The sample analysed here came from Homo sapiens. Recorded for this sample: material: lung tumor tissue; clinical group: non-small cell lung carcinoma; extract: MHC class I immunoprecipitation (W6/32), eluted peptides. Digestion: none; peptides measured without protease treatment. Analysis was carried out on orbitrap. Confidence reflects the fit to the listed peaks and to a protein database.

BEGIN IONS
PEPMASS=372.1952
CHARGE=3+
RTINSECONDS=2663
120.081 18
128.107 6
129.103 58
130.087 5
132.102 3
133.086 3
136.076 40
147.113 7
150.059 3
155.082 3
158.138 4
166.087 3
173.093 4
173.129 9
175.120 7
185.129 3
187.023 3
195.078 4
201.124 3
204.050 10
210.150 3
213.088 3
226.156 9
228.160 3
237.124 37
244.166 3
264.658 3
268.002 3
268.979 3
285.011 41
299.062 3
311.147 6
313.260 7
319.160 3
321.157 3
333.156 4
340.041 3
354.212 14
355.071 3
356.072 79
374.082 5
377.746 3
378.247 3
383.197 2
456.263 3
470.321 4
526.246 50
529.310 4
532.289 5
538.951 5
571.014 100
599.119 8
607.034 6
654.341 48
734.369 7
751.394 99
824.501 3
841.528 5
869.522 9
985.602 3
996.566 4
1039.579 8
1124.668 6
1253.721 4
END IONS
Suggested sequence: VTYPKGMYR
Assignment confidence: very high, 99%
Elemental formula: C51H79N13O13S
Matched intensity: 33%
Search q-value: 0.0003
Neutral mass: 1113.564 Da
Residues the ladder does not order: V1-T2, G6-Y8
Peaks accounted for: immonium Y 136.076, a2 173.129, y1 175.120, b2 201.124, y5-NH3^2 319.160, y2-NH3 321.157, y4 526.246, y5 654.341, y6-NH3 734.369, y6 751.394